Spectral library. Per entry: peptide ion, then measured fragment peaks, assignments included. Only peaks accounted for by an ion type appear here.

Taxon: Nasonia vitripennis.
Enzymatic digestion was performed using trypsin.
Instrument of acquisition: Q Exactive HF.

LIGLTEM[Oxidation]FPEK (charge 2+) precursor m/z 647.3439
102.055 5 imm. E
120.081 46 imm. F
129.102 44 y1-H2O
130.086 13 y1-NH3
147.113 26 y1
199.180 100 a2
227.175 29 b2
258.144 17 y2-H2O
284.197 23 b3
373.208 19 y3
520.278 7 y4
534.251 10 y9++
667.306 5 y5
756.403 3 b7-H2O
833.406 4 y7-CH4SO
897.401 23 y7
1003.513 25 y9-CH4SO
1067.503 46 y9
Confidence in the match: very strong